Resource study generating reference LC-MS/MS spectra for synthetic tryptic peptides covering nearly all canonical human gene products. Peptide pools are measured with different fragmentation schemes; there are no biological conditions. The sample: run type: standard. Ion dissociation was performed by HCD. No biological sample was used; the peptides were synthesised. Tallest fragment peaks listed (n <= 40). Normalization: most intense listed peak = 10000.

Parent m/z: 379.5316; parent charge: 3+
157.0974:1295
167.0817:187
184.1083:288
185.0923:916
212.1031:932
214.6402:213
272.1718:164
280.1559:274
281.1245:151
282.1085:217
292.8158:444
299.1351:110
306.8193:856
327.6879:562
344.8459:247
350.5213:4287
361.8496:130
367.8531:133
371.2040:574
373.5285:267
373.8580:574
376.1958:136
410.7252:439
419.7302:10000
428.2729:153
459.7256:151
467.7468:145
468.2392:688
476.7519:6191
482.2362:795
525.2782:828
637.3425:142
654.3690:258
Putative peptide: SPNPSPERPR
Confidence: 99%
Runners-up: none found
Modifications: none
Elemental formula: C47H77N17O16
Theoretical neutral mass: 1135.5734 Da
Explained intensity: 91%
Precursor neutral mass: 1135.573 Da
Residues whose order the peaks leave open: P6-E7, P9-R10
Ion assignments:
| m/z | ion |
|---|---|
| 272.1718 | y2 |
| 428.2729 | y3 |
| 214.6402 | y3^2 |
| 654.3690 | y5 |
| 327.6879 | y5^2 |
| 371.2040 | y6^2 |
| 419.7302 | y7^2 |
| 280.1559 | y7^3 |
| 476.7519 | y8^2 |
| 525.2782 | y9^2 |
| 350.5213 | y9^3 |
| 185.0923 | b2 |
| 299.1351 | b3 |
| 637.3425 | y5-NH3 |
| 410.7252 | y7-H2O^2 |
| 467.7468 | y8-H2O^2 |
| 468.2392 | y8-NH3^2 |
| 167.0817 | b2-H2O |
| 281.1245 | b3-H2O |
| 282.1085 | b3-NH3 |
| 157.0974 | a2 |
| 373.5285 | precursor-H2O^3 |
| 373.8580 | precursor-NH3^3 |
| 184.1083 | int. PN-CO |
| 212.1031 | int. PN |